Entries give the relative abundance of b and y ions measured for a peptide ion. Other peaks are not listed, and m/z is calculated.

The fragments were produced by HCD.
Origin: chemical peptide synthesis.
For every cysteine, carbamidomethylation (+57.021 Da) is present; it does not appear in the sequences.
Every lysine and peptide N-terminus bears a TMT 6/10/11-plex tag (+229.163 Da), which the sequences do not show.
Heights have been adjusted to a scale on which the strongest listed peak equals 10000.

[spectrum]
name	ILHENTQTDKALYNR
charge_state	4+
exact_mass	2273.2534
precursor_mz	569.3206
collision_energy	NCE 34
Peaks
175.12/600 y1
289.16/200 y2
297.20/4299 b3^2
343.25/1200 b1
361.72/3401 b4^2
418.75/3501 b5^2
452.23/700 y3
456.34/5298 b2
469.27/1100 b6^2
497.31/2700 y6^2
533.30/500 b7^2
546.98/200 b10^3
554.82/1700 y7^2
565.31/10000 y4
570.66/600 b11^3
583.82/100 b8^2
593.40/2500 b3
605.34/5098 y8^2
606.98/300 y13^3
608.35/200 b12^3
636.35/500 y5
641.34/200 b9^2
644.68/100 y14^3
669.37/2800 y9^2
700.72/400 b14^3
719.90/3201 y10^2
722.44/500 b4
776.92/3201 y11^2
836.48/200 b5
841.44/1200 y12^2

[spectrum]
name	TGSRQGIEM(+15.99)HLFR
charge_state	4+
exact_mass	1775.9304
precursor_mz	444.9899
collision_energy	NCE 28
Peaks
175.12/1899 y1
218.14/100 y3^2
286.67/2600 y4^2
316.19/700 b4^2
322.19/3899 y2
331.22/200 b1
360.19/500 y5^2
380.22/300 b5^2
388.24/300 b2
408.73/1899 b6^2
435.27/7002 y3
448.23/200 b10^3
465.27/2800 b7^2
475.27/400 b3
509.76/100 y8^2
529.79/10000 b8^2
572.33/2700 y4
603.31/1700 b9^2
631.37/100 b4
671.84/600 b10^2
723.87/100 y12^2
1058.58/200 b8

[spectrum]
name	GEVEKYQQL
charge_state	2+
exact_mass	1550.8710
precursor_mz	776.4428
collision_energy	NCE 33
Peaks
260.16/600 y2
287.19/1100 b1
416.23/3401 b2
501.31/2600 b5^2
515.30/1500 b3
551.28/100 y4
568.83/1400 y7^2
582.84/3401 b6^2
644.35/2400 b4
646.87/9800 b7^2
710.90/10000 b8^2
908.54/1801 y5
1001.60/600 b5
1037.58/1000 y6
1136.65/1400 y7
1164.67/500 b6
1265.69/700 y8
1292.73/400 b7

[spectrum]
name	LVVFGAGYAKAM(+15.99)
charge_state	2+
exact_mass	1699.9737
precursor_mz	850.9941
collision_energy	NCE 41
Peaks
343.25/10000 b1
442.32/9199 b2
541.39/4500 b3
594.35/200 y3
688.46/1300 b4
732.95/500 b10^2
745.48/1300 b5
768.47/100 b11^2
816.52/900 b6
873.54/900 b7
1013.53/100 y8
1036.60/500 b8
1107.64/400 b9

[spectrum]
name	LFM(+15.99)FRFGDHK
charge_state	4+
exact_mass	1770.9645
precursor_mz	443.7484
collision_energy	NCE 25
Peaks
257.17/5498 y2^2
314.68/200 y3^2
343.20/200 y4^2
343.25/700 b1
376.28/7998 y1
379.21/300 y7^3
416.73/900 y5^2
466.24/2900 b9^3
470.77/200 b5^2
477.25/400 y9^3
490.32/1200 b2
494.78/100 y6^2
568.31/500 y7^2
572.81/300 b7^2
630.33/10000 b8^2
637.36/300 b3
698.86/100 b9^2
715.37/400 y9^2

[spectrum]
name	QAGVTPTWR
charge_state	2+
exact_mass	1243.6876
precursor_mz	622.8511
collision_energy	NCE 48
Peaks
175.12/8701 y1
358.23/6899 b1
361.20/1500 y2
429.27/3701 b2
462.25/200 y3
486.29/10000 b3
559.30/2100 y4
585.36/5601 b4
660.35/400 y5
686.40/2800 b5
816.44/400 y7
884.50/200 b7
887.47/800 y8

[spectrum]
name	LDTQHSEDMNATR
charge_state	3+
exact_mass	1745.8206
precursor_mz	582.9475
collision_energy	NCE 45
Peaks
175.12/3799 y1
276.17/600 y2
343.25/2500 b1
347.20/700 y3
412.73/500 b5^2
456.24/400 b6^2
458.28/10000 b2
461.25/800 y4
559.33/4199 b3
578.28/800 b8^2
592.29/3999 y5
687.39/4500 b4
707.31/1600 y6
836.36/1100 y7
911.48/100 b6
923.39/2600 y8
1060.45/400 y9

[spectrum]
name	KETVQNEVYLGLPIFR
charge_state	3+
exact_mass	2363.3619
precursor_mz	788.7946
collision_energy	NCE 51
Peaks
175.12/9702 y1
294.22/1801 b1^2
322.19/2500 y2
358.74/9502 b2^2
409.26/10000 b3^2
435.27/600 y3
458.80/4600 b4^2
522.83/7900 b5^2
532.32/5200 y4
579.85/7002 b6^2
587.43/3201 b1
644.37/5498 b7^2
693.90/700 b8^2
702.43/3101 y6
716.47/3701 b2
815.51/1700 y7
817.52/3101 b3
916.59/1400 b4
978.58/1400 y8
1044.65/700 b5
1077.65/500 y9
1158.69/700 b6
1287.73/400 b7

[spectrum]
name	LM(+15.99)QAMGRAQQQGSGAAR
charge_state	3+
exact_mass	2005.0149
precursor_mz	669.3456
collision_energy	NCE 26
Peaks
175.12/10000 y1
246.16/988 y2
317.19/494 y3
343.25/3828 b1
374.21/1111 y4
451.73/370 y9^2
461.25/617 y5
490.29/617 b2
517.28/741 b7^2
518.27/4075 y6
593.81/864 y12^2
616.83/494 b9^2
618.35/1482 b3
646.33/2964 y7
659.33/864 y13^2
680.85/741 b10^2
689.39/1605 b4
694.84/1852 y14^2
744.88/741 b11^2
758.87/3579 y15^2
773.40/741 b12^2
774.39/2715 y8
820.43/1235 b5
832.39/1235 y16^2
845.42/1605 b14^2
877.45/617 b6
880.94/1605 b15^2
902.44/2346 y9
916.46/1482 b16^2
973.48/3828 y10

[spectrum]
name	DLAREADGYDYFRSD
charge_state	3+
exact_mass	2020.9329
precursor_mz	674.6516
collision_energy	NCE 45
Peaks
134.04/1100 y1
221.08/1300 y2
343.21/2800 b4^2
345.20/10000 b1
377.18/1500 y3
407.73/1300 b5^2
443.25/700 b6^2
458.28/7402 b2
500.77/8101 b7^2
524.25/1700 y4
529.32/3899 b3
610.81/1500 b9^2
687.31/6699 y5
749.85/400 b11^2
802.34/1801 y6
839.38/300 y14^2
965.40/200 y7
1000.53/200 b7
1022.42/2700 y8
1137.45/500 y9
1208.49/400 y10
1335.64/500 b10
1337.53/300 y11

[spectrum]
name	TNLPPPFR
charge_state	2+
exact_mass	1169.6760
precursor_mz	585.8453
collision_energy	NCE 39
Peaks
175.12/4099 y1
307.18/100 y5^2
322.19/200 y2
331.22/1300 b1
419.24/600 y3
445.26/5098 b2
516.29/1100 y4
558.34/10000 b3
613.35/5000 y5
655.40/800 b4
726.43/800 y6
840.47/1100 y7
996.57/500 b7

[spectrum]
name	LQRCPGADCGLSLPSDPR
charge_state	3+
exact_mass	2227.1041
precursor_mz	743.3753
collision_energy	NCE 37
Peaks
175.12/1500 y1
272.17/10000 y2
314.21/100 b3^2
343.25/200 b1
394.23/100 b4^2
564.30/1500 b8^2
571.28/100 y5
627.41/100 b3
644.31/300 b9^2
672.82/700 b10^2
729.36/900 b11^2
771.40/200 y7
772.88/1700 b12^2
829.42/500 b13^2
978.98/1100 b16^2
1012.56/100 b7
1127.58/200 b8